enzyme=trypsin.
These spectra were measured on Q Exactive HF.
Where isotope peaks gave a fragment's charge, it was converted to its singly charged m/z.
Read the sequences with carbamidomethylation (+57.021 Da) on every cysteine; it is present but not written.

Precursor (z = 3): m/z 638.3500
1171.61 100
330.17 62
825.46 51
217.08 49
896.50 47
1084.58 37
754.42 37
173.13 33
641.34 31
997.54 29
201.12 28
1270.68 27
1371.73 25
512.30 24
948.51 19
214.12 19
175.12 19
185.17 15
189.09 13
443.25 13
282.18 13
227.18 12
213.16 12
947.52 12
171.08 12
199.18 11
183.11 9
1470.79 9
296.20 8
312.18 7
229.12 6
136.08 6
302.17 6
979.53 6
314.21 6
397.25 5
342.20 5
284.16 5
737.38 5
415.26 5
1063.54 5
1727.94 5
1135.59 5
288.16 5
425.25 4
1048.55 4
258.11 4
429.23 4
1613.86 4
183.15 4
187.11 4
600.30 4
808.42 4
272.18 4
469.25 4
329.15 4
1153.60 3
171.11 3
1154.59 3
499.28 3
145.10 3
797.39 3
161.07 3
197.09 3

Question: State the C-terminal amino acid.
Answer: The residue is arginine (R).

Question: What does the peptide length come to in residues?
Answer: Its length is 18 residues.

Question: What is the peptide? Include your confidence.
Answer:
  TDLLVTVSSTAALESLHR (near certain)

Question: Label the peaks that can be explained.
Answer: 173.13 -> internal VT-CO; 175.12 -> y1+; 183.11 -> internal VT-H2O; 185.17 -> internal LV-CO; 187.11 -> internal VS; 189.09 -> a2+; 199.18 -> internal LL-CO; 201.12 -> internal VT; 213.16 -> internal LV; 217.08 -> b2+; 227.18 -> internal LL; 229.12 -> internal DL; 288.16 -> internal TVS; 296.20 -> internal LVT-H2O; 302.17 -> a3+; 314.21 -> internal LVT; 330.17 -> b3+; 342.20 -> internal DLL; 415.26 -> a4+; 443.25 -> b4+; 499.28 -> y9++; 512.30 -> y4+; 641.34 -> y5+; 754.42 -> y6+; 825.46 -> y7+; 896.50 -> y8+; 979.53 -> y9-H2O+; 997.54 -> y9+; 1084.58 -> y10+; 1153.60 -> y11-H2O+; 1154.59 -> y11-NH3+; 1171.61 -> y11+; 1270.68 -> y12+; 1371.73 -> y13+; 1470.79 -> y14+